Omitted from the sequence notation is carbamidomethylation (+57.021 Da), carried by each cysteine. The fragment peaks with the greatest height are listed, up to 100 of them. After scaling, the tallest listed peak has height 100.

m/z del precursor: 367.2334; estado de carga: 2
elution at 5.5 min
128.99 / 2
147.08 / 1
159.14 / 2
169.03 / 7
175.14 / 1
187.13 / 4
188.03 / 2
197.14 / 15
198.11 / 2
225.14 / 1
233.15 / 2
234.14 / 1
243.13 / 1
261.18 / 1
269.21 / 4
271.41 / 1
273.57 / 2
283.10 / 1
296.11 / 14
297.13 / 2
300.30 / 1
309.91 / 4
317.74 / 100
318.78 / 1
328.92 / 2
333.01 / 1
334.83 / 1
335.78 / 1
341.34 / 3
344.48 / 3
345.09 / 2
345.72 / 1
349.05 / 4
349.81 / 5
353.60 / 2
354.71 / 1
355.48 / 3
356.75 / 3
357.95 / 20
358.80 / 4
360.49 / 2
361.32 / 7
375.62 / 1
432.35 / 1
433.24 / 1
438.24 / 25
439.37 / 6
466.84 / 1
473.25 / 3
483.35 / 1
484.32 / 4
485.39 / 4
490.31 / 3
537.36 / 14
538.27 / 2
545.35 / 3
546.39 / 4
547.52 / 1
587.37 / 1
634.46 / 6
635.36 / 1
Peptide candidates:
1) VPVPPPK [0.99]
Elemental formula: C36H60N8O8
Calculated mass: 732.4534 Da
Precursor error: -1.6 ppm
Share of listed intensity explained: 67%
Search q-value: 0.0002
Organism: Trypanosoma brucei
Residues the ladder does not order: P6-K7
Peaks accounted for: 197.14 b2; 269.21 y5(2+); 296.11 b3; 317.74 y6(2+); 341.34 y3; 357.95 parent-H2O(2+); 438.24 y4; 439.37 y4 13C; 490.31 b5; 537.36 y5; 538.27 y5 13C; 634.46 y6; 635.36 y6 13C

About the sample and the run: The sample was sourced from Trypanosoma brucei brucei TREU927. The proteins were cleaved with trypsin. Spectra from LTQ Orbitrap Elite. Fragments were measured at unit resolution, so match them within 0.5 m/z.